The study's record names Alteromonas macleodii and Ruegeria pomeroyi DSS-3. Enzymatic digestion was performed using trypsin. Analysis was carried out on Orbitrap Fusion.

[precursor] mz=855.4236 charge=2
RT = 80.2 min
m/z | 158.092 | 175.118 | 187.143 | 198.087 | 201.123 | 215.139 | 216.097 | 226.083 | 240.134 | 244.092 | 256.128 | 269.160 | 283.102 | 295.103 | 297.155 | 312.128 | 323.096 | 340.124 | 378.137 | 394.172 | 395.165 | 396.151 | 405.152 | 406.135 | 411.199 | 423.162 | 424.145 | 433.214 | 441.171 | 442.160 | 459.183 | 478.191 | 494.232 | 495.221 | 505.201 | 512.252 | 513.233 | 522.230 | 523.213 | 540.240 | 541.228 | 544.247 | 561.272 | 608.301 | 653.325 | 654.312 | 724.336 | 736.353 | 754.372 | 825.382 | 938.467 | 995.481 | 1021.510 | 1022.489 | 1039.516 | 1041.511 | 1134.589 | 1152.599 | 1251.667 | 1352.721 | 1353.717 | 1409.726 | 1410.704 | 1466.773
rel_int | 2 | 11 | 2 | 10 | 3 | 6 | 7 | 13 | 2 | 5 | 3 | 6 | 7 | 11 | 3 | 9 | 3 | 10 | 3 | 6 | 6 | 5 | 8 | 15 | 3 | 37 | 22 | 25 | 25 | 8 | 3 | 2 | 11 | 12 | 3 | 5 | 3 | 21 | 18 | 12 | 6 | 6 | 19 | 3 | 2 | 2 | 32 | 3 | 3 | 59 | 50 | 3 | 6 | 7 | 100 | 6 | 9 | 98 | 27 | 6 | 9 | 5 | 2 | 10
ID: ENGGTVLTLTYQGSNR
How sure: 99%
Mods: none
Molecular formula: C71H116N22O27
Precursor error: -3.1 ppm
Matched intensity: 70%
Source protein: Enoyl-[acyl-carrier-protein] reductase [NADH] (fabI-3, Q5LKE2)
Protein positions: 137-152
Observed mass: 1708.833 Da
Ion assignments:
- y1-17, 158.092
- y1, 175.118
- internal LT-28, 187.143
- internal TV, 201.123
- internal LT, 215.139
- a2, 216.097
- b2-18, 226.083
- b2, 244.092
- b3-18, 283.102
- b4-18, 340.124
- y4, 433.214
- b5-18, 441.171
- b5-17, 442.160
- b5, 459.183
- b6-18, 540.240
- b6-17, 541.228
- y5-17, 544.247
- y5, 561.272
- b7-18, 653.325
- b7-17, 654.312
- y6, 724.336
- b8-18, 754.372
- y7, 825.382
- y8, 938.467
- y9-18, 1021.510
- y9-17, 1022.489
- y9, 1039.516
- y10-18, 1134.589
- y10, 1152.599
- y11, 1251.667
- y12, 1352.721
- y12 M+1, 1353.717
- y13, 1409.726